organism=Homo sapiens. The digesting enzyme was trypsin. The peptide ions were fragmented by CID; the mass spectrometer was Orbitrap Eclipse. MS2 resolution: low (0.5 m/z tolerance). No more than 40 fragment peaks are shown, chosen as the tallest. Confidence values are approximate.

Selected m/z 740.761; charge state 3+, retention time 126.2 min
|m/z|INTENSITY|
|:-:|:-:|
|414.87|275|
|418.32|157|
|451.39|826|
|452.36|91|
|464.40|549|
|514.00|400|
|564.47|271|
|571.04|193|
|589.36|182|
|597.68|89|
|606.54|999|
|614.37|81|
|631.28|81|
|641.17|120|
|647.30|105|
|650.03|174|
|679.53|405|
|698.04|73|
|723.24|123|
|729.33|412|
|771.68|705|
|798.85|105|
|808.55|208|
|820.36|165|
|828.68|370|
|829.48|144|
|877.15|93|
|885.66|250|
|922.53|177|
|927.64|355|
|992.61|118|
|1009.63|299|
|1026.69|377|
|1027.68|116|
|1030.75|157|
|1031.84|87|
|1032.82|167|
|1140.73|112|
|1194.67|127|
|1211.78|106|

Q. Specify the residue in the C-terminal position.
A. K, that is, lysine.

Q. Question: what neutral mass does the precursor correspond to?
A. 2219.261 Da. Working: subtract the proton mass 1.00728 from the m/z, then multiply by 3.

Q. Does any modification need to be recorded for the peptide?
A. Yes. Modification entry: a TMTpro tag on the N-terminus and a TMTpro tag on K15.

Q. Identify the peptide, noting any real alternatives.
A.
1. [+304.2071]-LPVDVVVNASNEDLK[+304.2071] (99%)

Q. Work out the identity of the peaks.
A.
451.39: y1
564.47: y2
679.53: y3
808.55: y4
922.53: y5
1009.63: y6
1194.67: y8
647.30: y9²⁺
418.32: b1
614.37: b3
927.64: b6
464.40: b6²⁺
1026.69: b7
514.00: b7²⁺
1140.73: b8
571.04: b8²⁺
1211.78: b9
606.54: b9²⁺
650.03: b10²⁺
771.68: b12²⁺
885.66: b14²⁺
992.61: y6-NH3
641.17: b10-H2O²⁺
698.04: b11-H2O²⁺
597.68: b9-H2O²⁺ or y8²⁺
828.68: b5 or b13²⁺
452.36: y1 13C
1027.68: b7 13C